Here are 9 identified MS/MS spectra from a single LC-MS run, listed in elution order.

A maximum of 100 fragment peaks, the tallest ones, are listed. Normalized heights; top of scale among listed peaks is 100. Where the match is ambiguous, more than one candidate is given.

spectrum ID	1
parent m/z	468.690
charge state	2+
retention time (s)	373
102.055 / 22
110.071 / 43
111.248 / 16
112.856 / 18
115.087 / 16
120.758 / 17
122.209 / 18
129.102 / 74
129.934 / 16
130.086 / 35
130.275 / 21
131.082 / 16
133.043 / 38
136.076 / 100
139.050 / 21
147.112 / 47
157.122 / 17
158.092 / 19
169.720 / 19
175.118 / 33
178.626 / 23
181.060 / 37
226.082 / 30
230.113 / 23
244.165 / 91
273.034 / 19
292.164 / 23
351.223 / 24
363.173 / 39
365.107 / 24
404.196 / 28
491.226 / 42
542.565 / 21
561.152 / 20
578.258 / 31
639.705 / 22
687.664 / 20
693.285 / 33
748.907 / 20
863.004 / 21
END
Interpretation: ENDSSC[+57.0215]PK (0.99)
Chemical formula: C35H57N11O17S; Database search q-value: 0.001; Source protein: BMA-CPL-7 (Bma-cpl-7, A0A0J9Y464); Species: Brugia malayi
Fragment matches: y1 (147.112); y2 (244.165); y3 (404.196); y4 (491.226); y5 (578.258); y6 (693.285); y1-H2O (129.102); y1-NH3 (130.086); b2-H2O (226.082); a1 (102.055); imm(C(cam)) (133.043)

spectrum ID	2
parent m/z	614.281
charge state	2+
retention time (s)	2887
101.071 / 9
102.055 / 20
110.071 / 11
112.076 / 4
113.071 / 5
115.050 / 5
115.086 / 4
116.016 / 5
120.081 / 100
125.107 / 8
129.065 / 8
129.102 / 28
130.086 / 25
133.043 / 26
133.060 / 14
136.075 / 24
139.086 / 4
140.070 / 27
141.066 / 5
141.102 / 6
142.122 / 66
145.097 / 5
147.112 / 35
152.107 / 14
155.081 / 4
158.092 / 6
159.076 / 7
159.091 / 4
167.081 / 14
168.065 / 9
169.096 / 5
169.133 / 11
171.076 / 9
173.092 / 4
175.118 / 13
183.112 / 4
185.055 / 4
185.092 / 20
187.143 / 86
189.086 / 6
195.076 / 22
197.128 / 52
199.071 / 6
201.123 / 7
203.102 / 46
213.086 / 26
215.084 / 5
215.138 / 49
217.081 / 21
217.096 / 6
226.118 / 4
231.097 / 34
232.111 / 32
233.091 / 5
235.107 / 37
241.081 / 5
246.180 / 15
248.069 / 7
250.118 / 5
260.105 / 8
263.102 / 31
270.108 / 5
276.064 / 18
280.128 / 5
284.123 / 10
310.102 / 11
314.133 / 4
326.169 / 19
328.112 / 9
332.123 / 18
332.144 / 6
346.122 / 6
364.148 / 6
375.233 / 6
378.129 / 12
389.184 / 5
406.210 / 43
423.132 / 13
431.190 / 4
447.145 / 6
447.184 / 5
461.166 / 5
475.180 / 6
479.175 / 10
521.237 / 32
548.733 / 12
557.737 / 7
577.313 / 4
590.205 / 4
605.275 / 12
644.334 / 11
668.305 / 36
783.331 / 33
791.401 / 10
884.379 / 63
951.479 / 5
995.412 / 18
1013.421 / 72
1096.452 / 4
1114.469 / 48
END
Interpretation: ITETDFDC[+57.0215]VK (0.99)
Chemical formula: C52H82N12O20S; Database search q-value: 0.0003
Fragment matches: y1 (147.112); y2 (246.180); y3 (406.210); y4 (521.237); y5 (668.305); y6 (783.331); y7 (884.379); y8 (1013.421); y9 (1114.469); y9++ (557.737); b2 (215.138); y1-H2O (129.102); y1-NH3 (130.086); y3-NH3 (389.184); y8-H2O (995.412); y9-H2O (1096.452); y9-H2O++ (548.733); b2-H2O (197.128); b3-H2O (326.169); a2 (187.143); precursor-H2O++ (605.275); internal TD-CO (189.086); internal TD-H2O (199.071); internal TE-CO (203.102); internal TE-H2O (213.086); internal TD (217.081); internal TE (231.097); internal C[+57.0215]V-CO (232.111); internal DF-CO (235.107); internal DC[+57.0215]-CO (248.069); internal C[+57.0215]V (260.105); internal DF (263.102); internal DC[+57.0215] (276.064); internal TET-H2O (314.133); internal ETD-H2O (328.112); internal TET (332.144); internal ETD (346.122); internal TDF (364.148); internal DFD (378.129); internal FDC[+57.0215] (423.132); internal TDFD (479.175); imm(E) (102.055); imm(F) (120.081); imm(C(cam)) (133.043)

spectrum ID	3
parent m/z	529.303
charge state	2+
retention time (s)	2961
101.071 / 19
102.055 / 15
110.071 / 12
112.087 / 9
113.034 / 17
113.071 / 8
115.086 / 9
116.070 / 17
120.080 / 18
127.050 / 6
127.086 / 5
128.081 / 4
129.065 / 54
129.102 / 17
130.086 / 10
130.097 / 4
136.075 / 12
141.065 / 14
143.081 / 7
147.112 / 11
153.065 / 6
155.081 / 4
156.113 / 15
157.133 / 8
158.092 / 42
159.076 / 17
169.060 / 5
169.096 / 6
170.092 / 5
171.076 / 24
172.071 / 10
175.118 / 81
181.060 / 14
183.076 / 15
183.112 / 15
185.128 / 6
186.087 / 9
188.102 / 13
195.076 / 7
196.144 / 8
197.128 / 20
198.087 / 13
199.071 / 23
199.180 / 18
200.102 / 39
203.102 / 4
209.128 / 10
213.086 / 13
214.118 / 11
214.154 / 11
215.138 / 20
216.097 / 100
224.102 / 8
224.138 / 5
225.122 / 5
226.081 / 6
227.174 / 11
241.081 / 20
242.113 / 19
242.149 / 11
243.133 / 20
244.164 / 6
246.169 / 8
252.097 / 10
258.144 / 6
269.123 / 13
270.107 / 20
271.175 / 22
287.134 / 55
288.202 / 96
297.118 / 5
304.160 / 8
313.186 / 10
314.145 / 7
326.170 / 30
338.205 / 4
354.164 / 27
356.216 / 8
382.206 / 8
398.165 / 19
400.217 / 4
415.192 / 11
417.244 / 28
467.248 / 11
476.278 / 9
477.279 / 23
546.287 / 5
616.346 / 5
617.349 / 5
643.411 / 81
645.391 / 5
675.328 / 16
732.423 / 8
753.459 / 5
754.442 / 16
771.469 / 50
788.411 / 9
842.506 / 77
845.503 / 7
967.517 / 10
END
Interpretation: TNAQIIELR (0.99)
Chemical formula: C45H80N14O15; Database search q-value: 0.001; Source protein: Annexin (Bma-nex-2, A0A4E9FUF6); Species: Brugia malayi
Fragment matches: y1 (175.118); y2 (288.202); y3 (417.244); y5 (643.411); y6 (771.469); y7 (842.506); b2 (216.097); b3 (287.134); b4 (415.192); y1-NH3 (158.092); y2-NH3 (271.175); y3-NH3 (400.217); y6-H2O (753.459); y6-NH3 (754.442); b2-H2O (198.087); b2-NH3 (199.071); b3-H2O (269.123); b3-NH3 (270.107); b4-NH3 (398.165); a2 (188.102); internal NA (186.087); internal II-CO (199.180); internal AQ (200.102); internal QI-CO (214.154); internal IE-CO (215.138); internal IE-H2O (225.122); internal II (227.174); internal QI (242.149); internal IE (243.133); internal AQI (313.186); internal NAQ (314.145); internal IIE-H2O (338.205); internal IIE (356.216); imm(Q) (101.071); imm(E) (102.055); imm(R-NH3) (112.087)

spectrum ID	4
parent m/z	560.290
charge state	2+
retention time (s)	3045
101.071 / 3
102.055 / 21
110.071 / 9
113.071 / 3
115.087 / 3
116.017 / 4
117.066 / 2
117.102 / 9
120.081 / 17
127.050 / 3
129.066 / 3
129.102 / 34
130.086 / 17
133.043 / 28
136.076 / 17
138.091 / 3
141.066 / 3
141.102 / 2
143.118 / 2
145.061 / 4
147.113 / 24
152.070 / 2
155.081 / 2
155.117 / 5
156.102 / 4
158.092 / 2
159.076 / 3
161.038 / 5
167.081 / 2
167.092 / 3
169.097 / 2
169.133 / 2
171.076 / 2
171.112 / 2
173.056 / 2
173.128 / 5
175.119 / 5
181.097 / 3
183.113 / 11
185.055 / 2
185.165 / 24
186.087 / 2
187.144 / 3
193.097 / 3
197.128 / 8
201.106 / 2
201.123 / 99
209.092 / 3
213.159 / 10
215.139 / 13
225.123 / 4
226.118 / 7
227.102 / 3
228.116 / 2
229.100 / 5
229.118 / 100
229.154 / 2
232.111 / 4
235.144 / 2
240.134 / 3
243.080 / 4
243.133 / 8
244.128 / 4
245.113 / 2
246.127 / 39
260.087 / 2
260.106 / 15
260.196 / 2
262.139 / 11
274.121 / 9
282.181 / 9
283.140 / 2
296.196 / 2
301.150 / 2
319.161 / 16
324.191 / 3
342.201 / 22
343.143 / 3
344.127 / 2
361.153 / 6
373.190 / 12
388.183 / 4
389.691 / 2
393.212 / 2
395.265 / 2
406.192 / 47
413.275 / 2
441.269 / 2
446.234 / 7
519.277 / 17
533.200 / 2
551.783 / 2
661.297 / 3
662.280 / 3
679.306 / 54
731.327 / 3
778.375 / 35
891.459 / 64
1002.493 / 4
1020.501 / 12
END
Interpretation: VELVC[+57.0215]ISGDK (0.99)
Chemical formula: C47H82N12O17S; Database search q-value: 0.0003
Fragment matches: y1 (147.113); y2 (262.139); y3 (319.161); y4 (406.192); y5 (519.277); y6 (679.306); y7 (778.375); y7++ (389.691); y8 (891.459); y8++ (446.234); y9 (1020.501); b2 (229.118); b3 (342.201); b4 (441.269); y1-H2O (129.102); y1-NH3 (130.086); y2-H2O (244.128); y2-NH3 (245.113); y3-H2O (301.150); y4-H2O (388.183); y6-H2O (661.297); y6-NH3 (662.280); y9-H2O (1002.493); b3-H2O (324.191); a2 (201.123); a4 (413.275); internal SG-CO (117.066); internal SG-H2O (127.050); internal SG (145.061); internal GD (173.056); internal LV-CO (185.165); internal LV (213.159); internal EL-CO (215.139); internal EL-H2O (225.123); internal VC[+57.0215]-CO (232.111); internal EL (243.133); internal C[+57.0215]I-CO (246.127); internal SGD (260.087); internal VC[+57.0215] (260.106); internal C[+57.0215]I (274.121); internal C[+57.0215]IS-H2O (343.143); internal C[+57.0215]IS (361.153); internal LVC[+57.0215] (373.190); imm(E) (102.055); imm(C(cam)) (133.043)

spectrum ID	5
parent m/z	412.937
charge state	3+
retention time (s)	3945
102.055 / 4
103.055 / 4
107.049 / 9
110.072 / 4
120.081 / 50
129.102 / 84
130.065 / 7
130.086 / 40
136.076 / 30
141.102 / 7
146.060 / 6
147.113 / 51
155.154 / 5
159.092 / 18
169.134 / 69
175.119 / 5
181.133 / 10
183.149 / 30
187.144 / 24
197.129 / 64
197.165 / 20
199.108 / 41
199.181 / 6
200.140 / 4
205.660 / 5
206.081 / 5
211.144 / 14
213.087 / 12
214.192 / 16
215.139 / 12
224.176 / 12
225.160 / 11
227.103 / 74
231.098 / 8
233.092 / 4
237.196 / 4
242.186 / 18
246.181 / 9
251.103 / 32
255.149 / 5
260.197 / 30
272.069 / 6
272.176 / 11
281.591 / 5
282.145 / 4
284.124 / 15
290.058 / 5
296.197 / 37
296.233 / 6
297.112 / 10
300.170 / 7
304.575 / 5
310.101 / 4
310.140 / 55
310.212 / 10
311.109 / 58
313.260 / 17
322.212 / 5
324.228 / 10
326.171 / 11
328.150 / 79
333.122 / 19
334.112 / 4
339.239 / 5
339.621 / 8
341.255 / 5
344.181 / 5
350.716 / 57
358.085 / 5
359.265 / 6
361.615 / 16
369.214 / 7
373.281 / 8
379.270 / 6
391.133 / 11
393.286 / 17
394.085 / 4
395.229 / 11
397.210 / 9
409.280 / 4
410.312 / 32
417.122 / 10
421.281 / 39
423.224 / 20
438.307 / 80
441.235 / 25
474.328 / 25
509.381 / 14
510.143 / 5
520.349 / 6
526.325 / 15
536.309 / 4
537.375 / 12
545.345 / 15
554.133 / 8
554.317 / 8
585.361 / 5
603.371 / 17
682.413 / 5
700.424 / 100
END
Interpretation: KLPVVPETILK (0.99)
Chemical formula: C59H105N13O15; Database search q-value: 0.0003; Source protein: Large ribosomal subunit protein uL30 (bma-rpl-7, A0A0I9N3I6); Species: Brugia malayi
Fragment matches: y1 (147.113); y2 (260.197); y3 (373.281); y3++ (187.144); y4 (474.328); y5 (603.371); y6 (700.424); y6++ (350.716); b2 (242.186); b3 (339.239); b4 (438.307); b5 (537.375); y1-H2O (129.102); y1-NH3 (130.086); y5-H2O (585.361); y6-H2O (682.413); b2-H2O (224.176); b2-NH3 (225.160); b3-NH3 (322.212); b4-NH3 (421.281); b4-NH3++ (211.144); b5-NH3 (520.349); a2 (214.192); a4 (410.312); a5 (509.381); internal PVV (296.197); internal PET-H2O (310.140); internal LPV (310.212); internal VPE (326.171); internal PET (328.150); internal ETI (344.181); internal LPVV (409.280); internal PETI (441.235); internal PETIL (554.317); imm(E) (102.055)

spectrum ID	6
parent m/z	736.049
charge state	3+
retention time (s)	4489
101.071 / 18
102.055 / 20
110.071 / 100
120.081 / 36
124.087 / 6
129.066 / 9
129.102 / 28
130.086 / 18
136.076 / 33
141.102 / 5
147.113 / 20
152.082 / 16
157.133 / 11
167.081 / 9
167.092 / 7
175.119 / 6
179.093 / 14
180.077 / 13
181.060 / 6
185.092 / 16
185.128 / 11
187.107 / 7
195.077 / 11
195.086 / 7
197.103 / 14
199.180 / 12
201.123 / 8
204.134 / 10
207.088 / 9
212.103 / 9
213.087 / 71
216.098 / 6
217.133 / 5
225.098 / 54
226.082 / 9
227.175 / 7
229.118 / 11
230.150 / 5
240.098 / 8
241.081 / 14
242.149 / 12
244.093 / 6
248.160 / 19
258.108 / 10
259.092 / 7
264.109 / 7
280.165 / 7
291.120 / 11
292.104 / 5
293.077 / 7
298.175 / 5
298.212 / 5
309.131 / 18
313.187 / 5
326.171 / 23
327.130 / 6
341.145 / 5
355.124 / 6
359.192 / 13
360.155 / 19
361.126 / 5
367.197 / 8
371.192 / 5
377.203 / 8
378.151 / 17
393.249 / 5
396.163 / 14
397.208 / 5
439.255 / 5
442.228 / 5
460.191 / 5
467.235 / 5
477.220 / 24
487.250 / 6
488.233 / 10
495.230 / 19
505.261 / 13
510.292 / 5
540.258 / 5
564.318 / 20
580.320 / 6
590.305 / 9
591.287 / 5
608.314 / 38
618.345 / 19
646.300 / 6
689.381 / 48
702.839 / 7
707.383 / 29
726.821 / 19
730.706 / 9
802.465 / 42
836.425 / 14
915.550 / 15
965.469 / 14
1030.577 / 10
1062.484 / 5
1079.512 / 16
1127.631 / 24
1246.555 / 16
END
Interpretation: NGHSVLVEENPDIIALQETK (0.99)
Chemical formula: C95H156N26O34; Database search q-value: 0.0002; Source protein: exodeoxyribonuclease III (bma-exo-3, A0A0I9N3J3); Species: Brugia malayi
Fragment matches: y1 (147.113); y2 (248.160); y3 (377.203); y4 (505.261); y5 (618.345); y6 (689.381); y7 (802.465); y8 (915.550); y9 (1030.577); y10 (1127.631); y10++ (564.318); b3 (309.131); b4 (396.163); b5 (495.230); b6 (608.314); b7 (707.383); b8 (836.425); b9 (965.469); b10 (1079.512); b10++ (540.258); b12++ (646.300); b13++ (702.839); y1-H2O (129.102); y1-NH3 (130.086); y2-H2O (230.150); y3-H2O (359.192); y4-H2O (487.250); y4-NH3 (488.233); b3-H2O (291.120); b3-NH3 (292.104); b4-H2O (378.151); b5-H2O (477.220); b6-H2O (590.305); b6-NH3 (591.287); b10-NH3 (1062.484); a5 (467.235); a6 (580.320); internal IA-CO (157.133); internal GH-CO (167.092); internal PD-CO (185.092); internal IA (185.128); internal SV (187.107); internal GH (195.086); internal HS-CO (197.103); internal II-CO (199.180); internal VE-CO (201.123); internal HS-H2O (207.088); internal NP (212.103); internal PD (213.087); internal EN-CO (216.098); internal HS (225.098); internal EN-H2O (226.082); internal II (227.175); internal VE (229.118); internal QE-H2O (240.098); internal EE-H2O (241.081); internal LQ (242.149); internal EN (244.093); internal QE (258.108); internal EE (259.092); internal IIA (298.212); internal ALQ (313.187); internal PDI (326.171); internal NPD (327.130); internal ENP (341.145); internal LQE (371.192); internal PDII (439.255); internal ALQE (442.228); internal PDIIA (510.292); imm(Q) (101.071); imm(E) (102.055); imm(H) (110.071)

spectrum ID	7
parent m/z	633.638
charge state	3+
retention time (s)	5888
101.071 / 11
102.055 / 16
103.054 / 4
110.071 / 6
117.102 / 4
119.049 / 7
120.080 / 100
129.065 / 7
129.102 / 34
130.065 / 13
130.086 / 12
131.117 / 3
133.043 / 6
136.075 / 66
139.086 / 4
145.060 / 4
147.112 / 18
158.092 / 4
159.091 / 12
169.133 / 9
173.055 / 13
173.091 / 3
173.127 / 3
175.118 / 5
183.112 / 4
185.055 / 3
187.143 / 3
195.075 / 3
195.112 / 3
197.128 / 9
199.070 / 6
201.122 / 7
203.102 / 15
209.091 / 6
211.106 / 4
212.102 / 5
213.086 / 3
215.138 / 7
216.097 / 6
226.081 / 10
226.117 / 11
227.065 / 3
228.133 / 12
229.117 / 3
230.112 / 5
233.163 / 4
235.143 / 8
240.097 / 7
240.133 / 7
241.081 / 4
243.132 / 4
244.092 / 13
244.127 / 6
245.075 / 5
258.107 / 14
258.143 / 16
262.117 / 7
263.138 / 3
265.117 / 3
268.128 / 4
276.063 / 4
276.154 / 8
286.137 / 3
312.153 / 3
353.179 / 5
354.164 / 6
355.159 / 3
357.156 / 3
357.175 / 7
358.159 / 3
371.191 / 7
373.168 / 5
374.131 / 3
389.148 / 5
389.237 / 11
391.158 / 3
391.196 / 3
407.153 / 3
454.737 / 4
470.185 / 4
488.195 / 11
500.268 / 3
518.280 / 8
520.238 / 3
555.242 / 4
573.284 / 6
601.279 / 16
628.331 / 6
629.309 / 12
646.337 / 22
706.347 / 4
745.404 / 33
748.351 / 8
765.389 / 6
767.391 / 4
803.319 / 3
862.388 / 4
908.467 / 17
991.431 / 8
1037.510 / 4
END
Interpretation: DKEDIFNEYVQELEK (0.99)
Chemical formula: C84H127N19O31; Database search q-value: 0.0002
Fragment matches: y1 (147.112); y2 (276.154); y3 (389.237); y4 (518.280); y5 (646.337); y6 (745.404); y7 (908.467); y7++ (454.737); y8 (1037.510); y11++ (706.347); b2 (244.127); b3 (373.168); b4 (488.195); b5 (601.279); b6 (748.351); b7 (862.388); b8 (991.431); y1-H2O (129.102); y1-NH3 (130.086); y2-H2O (258.143); y4-H2O (500.268); y5-H2O (628.331); y5-NH3 (629.309); b2-H2O (226.117); b3-H2O (355.159); b4-H2O (470.185); a5 (573.284); internal DI-CO (201.122); internal EL-CO (215.138); internal NE-CO (216.097); internal NE-H2O (226.081); internal ED-H2O (227.065); internal VQ (228.133); internal DI (229.117); internal QE-CO (230.112); internal YV-CO (235.143); internal QE-H2O (240.097); internal EL (243.132); internal NE (244.092); internal ED (245.075); internal QE (258.107); internal FN (262.117); internal YV (263.138); internal QEL-H2O (353.179); internal VQE (357.175); internal EDI (358.159); internal QEL (371.191); internal FNE (391.158); internal YVQ (391.196); internal NEY (407.153); internal EYVQ (520.238); imm(Q) (101.071); imm(E) (102.055); imm(F) (120.080); imm(Y) (136.075)

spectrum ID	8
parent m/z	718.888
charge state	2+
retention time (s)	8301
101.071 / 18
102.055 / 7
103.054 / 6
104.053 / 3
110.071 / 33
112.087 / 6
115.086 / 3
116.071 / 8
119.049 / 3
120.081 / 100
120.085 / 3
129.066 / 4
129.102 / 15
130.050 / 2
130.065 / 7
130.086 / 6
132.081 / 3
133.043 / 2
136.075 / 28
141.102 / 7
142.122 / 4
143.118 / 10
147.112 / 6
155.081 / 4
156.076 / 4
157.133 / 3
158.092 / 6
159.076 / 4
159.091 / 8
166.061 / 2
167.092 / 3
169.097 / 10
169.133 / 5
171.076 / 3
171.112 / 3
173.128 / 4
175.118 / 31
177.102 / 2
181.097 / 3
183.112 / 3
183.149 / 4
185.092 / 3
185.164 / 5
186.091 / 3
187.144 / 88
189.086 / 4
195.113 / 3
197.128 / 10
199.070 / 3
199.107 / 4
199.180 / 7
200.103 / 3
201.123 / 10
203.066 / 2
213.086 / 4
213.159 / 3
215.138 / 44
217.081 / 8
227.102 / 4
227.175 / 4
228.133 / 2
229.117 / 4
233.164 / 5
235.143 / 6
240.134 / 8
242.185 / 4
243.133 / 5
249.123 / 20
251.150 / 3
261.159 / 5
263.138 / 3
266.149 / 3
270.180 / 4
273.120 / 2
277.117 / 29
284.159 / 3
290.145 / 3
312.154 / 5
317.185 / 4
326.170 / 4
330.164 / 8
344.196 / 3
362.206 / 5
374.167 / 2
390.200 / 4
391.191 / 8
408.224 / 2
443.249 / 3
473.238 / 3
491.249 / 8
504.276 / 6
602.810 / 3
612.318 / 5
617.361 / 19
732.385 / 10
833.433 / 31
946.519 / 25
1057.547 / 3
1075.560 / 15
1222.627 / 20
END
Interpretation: TLFEITDLLTDR (0.99)
Chemical formula: C64H105N15O22; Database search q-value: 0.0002; Source protein: Bm10631 (17DIII, Q71TT6); Species: Brugia malayi
Fragment matches: y1 (175.118); y2 (290.145); y3 (391.191); y4 (504.276); y5 (617.361); y6 (732.385); y7 (833.433); y8 (946.519); y9 (1075.560); y10 (1222.627); b2 (215.138); b3 (362.206); b4 (491.249); y1-NH3 (158.092); y2-NH3 (273.120); y3-NH3 (374.167); y9-H2O (1057.547); y10-H2O++ (602.810); b2-H2O (197.128); b3-H2O (344.196); b4-H2O (473.238); a2 (187.144); internal TD-CO (189.086); internal TD-H2O (199.070); internal LL-CO (199.180); internal DL-CO (201.123); internal TD (217.081); internal LL (227.175); internal DL (229.117); internal LF-CO (233.164); internal EI (243.133); internal FE-CO (249.123); internal LF (261.159); internal FE (277.117); internal ITD-H2O (312.154); internal ITD (330.164); internal LFE (390.200); internal ITDL (443.249); imm(E) (102.055); imm(R-NH3) (112.087); imm(F) (120.081)

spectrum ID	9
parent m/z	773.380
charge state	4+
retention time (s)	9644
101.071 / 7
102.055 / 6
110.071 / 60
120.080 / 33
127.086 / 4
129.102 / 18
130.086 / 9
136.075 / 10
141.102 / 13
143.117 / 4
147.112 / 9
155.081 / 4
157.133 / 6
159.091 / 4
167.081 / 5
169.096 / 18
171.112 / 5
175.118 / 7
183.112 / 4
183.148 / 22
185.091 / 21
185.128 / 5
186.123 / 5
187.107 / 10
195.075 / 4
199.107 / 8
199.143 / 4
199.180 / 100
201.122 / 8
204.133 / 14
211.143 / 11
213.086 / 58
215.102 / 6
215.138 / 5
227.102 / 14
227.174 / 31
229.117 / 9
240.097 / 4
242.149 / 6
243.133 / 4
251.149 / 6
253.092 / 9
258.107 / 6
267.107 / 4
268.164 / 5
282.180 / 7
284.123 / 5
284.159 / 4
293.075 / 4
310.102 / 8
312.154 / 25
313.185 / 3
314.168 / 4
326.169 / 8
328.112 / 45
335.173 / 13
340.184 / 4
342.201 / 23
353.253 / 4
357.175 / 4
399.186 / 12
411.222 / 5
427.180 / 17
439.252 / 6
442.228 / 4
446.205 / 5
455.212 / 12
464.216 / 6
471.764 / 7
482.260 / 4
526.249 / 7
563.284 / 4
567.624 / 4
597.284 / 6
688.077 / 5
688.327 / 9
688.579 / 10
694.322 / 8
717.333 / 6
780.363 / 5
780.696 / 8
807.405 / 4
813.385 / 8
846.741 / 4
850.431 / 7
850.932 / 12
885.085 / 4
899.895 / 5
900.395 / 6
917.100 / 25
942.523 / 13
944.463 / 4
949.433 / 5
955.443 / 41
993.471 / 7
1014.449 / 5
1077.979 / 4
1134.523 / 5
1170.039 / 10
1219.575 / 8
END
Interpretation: LIDPDVVALQEVHDAEC[+57.0215]LEHLMVEMGK (0.99)
Chemical formula: C133H216N34O44S3; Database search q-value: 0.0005; Source protein: Endo/exonuclease/phosphatase domain-containing protein (Bm3374, A0A4E9FXP7); Species: Brugia malayi
Fragment matches: y1 (147.112); y2 (204.133); y3 (335.173); y4 (464.216); y5 (563.284); y6 (694.322); y7 (807.405); y8 (944.463); y15++ (899.895); y16++ (949.433); y18++ (1077.979); y19++ (1134.523); y20++ (1170.039); y20+++ (780.363); y21++ (1219.575); y21+++ (813.385); y24+++ (917.100); y24++++ (688.077); y25+++ (955.443); b2 (227.174); b3 (342.201); b4 (439.252); y1-H2O (129.102); y1-NH3 (130.086); y2-H2O (186.123); y2-NH3 (187.107); y4-H2O (446.205); a2 (199.180); internal PDV (312.154); internal ALQ (313.185); internal DVV (314.168); internal IDP (326.169); internal DPD (328.112); internal QEV (357.175); internal PDVV (411.222); internal DPDV (427.180); internal ALQE (442.228); internal PDVVA (482.260); imm(Q) (101.071); imm(E) (102.055); imm(H) (110.071); y24++++ M+1 (688.327); y24++++ M+2 (688.579); y20+++ M+1 (780.696); y15++ M+1 (900.395)

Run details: The sample derives from Brugia malayi. The study maps N-linked glycosylation sites across the proteome of the filarial parasite Brugia malayi at three host stages: adult female worms, adult male worms and microfilariae. Tryptic peptides were deglycosylated with PNGase F in 18O water, either without enrichment (total) or after Fbs1-GYR enrichment of N-glycopeptides. Each stage sample was a pooled lysate analysed in technical triplicate. Conditions of this sample: material: microfilariae; time: microfilariae; treatment: PNGase F deglycosylation in 18O water; extract: total tryptic peptides (no enrichment). The proteins were cleaved with trypsin. Mass spectrometer Q Exactive, fragmentation HCD.